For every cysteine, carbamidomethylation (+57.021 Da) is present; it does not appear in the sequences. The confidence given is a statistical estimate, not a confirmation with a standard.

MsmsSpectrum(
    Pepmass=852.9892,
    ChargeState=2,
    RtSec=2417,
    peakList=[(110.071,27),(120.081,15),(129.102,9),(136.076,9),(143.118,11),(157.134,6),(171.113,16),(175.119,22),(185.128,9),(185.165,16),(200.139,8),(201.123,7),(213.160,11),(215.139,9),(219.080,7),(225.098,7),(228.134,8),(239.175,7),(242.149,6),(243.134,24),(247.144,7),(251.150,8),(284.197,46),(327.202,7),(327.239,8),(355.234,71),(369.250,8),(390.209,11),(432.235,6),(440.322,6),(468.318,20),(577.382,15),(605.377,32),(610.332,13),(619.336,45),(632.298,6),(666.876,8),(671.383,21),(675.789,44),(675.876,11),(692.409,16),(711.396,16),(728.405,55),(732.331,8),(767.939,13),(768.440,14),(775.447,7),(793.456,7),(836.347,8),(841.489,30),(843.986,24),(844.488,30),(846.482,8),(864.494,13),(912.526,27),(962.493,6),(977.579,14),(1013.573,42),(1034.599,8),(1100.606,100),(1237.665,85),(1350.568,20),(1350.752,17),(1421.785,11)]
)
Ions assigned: 175.119 = y1, 390.209 = y4, 671.383 = y7, 728.405 = y8, 841.489 = y9, 912.526 = y10, 1013.573 = y11, 1100.606 = y12, 1237.665 = y13, 619.336 = y13^2, 1350.752 = y14, 675.876 = y14^2, 1421.785 = y15, 711.396 = y15^2, 767.939 = y16^2, 171.113 = b2, 284.197 = b3, 355.234 = b4, 468.318 = b5, 605.377 = b6, 692.409 = b7, 793.456 = b8, 864.494 = b9, 977.579 = b10, 1034.599 = b11, 610.332 = y13-18^2, 666.876 = y14-18^2, 775.447 = b8-18, 846.482 = b9-18, 143.118 = a2, 327.239 = a4, 440.322 = a5, 577.382 = a6, 843.986 = p-18^2, 157.134 = int. IA-28, 185.128 = int. IA, 185.165 = int. VI-28, 213.160 = int. VI, 225.098 = int. HS, 228.134 = int. LGG, 242.149 = int. ALG, 251.150 = int. LH, 110.071 = immonium H, 768.440 = y16^2 M+1, 844.488 = p-18^2 M+1
Matches:
1. AVIALHSTALGPALGGTR (prob. 99%)
PTMs: none
Mass error: -2.6 ppm
Backbone bonds with an ion: 12 of 17
Observed mass: 1703.964 Da

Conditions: Enzymatic digestion was performed using trypsin. The mass spectrometer used was Orbitrap Exploris 480, with HCD as the fragmentation method.